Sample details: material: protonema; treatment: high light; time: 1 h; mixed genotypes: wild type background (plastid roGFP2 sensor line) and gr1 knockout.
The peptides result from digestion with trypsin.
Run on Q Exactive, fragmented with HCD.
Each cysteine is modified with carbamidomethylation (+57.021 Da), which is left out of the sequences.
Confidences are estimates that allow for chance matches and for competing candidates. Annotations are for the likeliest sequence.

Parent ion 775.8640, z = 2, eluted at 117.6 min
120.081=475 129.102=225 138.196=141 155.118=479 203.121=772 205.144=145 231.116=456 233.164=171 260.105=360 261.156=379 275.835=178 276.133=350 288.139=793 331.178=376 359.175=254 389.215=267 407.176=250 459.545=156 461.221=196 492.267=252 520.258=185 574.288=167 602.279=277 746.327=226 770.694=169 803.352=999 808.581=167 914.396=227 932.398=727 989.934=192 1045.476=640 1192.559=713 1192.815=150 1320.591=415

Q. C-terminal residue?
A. Lysine, written K.

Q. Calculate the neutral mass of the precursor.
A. Mass (neutral) 1549.713 Da, computed as (m/z − 1.00728) × 2.

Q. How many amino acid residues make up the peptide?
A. The peptide has 15 residues.

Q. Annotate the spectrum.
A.
mz,ion
120.081,imm F
129.102,y1-18
203.121,a2
231.116,b2
260.105,internal MGA
261.156,y2
276.133,internal GAF
288.139,b3
331.178,a4
359.175,b4
407.176,internal MGAF
602.279,y5
746.327,y7
803.352,y8
914.396,y9-18
932.398,y9
1045.476,y10
1192.559,y11
1320.591,y13

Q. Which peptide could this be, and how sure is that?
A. VMGAFLEGGSPDENK, 99%

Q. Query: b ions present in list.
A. b2, b3 and b4.

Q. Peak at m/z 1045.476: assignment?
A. It is y10 at m/z 1045.476: the last 10 residues (LEGGSPDENK), charge 1+.

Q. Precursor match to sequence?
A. The theoretical m/z is 775.8614, which gives an error of +3.3 ppm.

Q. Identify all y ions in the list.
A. y2, y5, y7, y8, y9, y10, y11 and y13.